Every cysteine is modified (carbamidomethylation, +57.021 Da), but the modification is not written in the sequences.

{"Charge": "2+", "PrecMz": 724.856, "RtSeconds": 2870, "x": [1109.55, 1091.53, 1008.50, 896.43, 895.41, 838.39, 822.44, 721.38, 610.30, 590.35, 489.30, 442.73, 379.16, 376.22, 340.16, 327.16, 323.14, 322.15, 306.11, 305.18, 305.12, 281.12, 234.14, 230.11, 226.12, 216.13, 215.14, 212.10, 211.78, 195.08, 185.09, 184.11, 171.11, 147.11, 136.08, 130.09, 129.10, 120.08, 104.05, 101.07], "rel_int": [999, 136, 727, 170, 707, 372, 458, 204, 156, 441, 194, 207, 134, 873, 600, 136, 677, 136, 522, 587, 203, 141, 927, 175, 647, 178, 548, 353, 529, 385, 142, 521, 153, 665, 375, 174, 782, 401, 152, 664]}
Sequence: NPQTGAE[+14.0157]M[+15.9949]TIAASK
Reliability: 85%
Competing matches: n/a
Modifications: methylation on E7 and oxidation on M8
Chemical formula: C59H101N17O23S
Bonds covered: 9 of 13
Residues the ladder does not order: N1-P2, G5-M8
Annotation: 101.07 = immonium Q, 104.05 = immonium M, 129.10 = y1-H2O, 130.09 = y1-NH3, 147.11 = y1, 184.11 = a2, 195.08 = b2-NH3, 212.10 = b2, 215.14 = internal TI, 216.13 = y2-H2O, 226.12 = internal PQ, 230.11 = internal QT, 234.14 = y2, 305.18 = y3, 322.15 = b3-H2O, 323.14 = b3-NH3, 327.16 = internal PQT, 340.16 = b3, 376.22 = y4, 489.30 = y5, 590.35 = y6, 610.30 = y12-H2O++, 1008.50 = y10, 1091.53 = y11-H2O, 1109.55 = y11

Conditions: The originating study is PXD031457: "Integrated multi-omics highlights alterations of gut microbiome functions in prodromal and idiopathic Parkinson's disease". Experimental condition: organism: human gut metagenome; material: feces; clinical group: idiopathic REM sleep behaviour disorder. Peptides were generated by digestion with trypsin. The data come from Q Exactive HF.